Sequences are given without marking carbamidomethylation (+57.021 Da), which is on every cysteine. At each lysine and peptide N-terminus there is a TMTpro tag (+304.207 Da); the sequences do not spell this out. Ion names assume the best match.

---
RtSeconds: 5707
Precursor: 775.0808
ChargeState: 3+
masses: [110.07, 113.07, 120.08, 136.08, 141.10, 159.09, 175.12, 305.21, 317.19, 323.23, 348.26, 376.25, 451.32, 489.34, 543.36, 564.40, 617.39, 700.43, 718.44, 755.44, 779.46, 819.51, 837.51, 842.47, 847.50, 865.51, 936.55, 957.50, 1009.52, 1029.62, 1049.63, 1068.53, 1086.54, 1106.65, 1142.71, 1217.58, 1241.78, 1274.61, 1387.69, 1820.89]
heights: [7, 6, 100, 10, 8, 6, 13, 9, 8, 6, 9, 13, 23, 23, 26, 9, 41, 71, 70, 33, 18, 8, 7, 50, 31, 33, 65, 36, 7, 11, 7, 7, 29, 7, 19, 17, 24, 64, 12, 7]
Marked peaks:
- 175.12: y_1
- 317.19: y_3
- 543.36: y_5
- 755.44: y_7
- 842.47: y_8
- 957.50: y_9
- 1086.54: y_10
- 1217.58: y_11
- 1274.61: y_12
- 1387.69: y_13
- 376.25: b_1
- 489.34: b_2
- 617.39: b_3
- 718.44: b_4
- 865.51: b_5
- 936.55: b_6
- 1049.63: b_7
- 1106.65: b_8
- 1068.53: y_10-H2O
- 700.43: b_4-H2O
- 847.50: b_5-H2O
- 348.26: a_1
- 837.51: a_5
- 120.08: immonium F
- 305.21: whole tag
Match: ALQTFAIGMEDSPDLLAAR, probability 99%
Mods: only the fixed ones | Monoisotopic mass: 2322.2214 Da | Error: -0.4 ppm | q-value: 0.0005 | Organism: Rattus norvegicus | Observed mass: 2322.221 Da | Order not shown by the fragments: P13-D14

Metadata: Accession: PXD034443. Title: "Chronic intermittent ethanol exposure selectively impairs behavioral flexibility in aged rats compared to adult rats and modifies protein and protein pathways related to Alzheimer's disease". Organism(s): Rattus norvegicus. Sample conditions: material: hippocampus; time: aged (70 weeks old at start); tmt mix: ethanol gavage and water gavage rats; fraction: 3. The protease here was trypsin. MS/MS acquired on Q Exactive HF.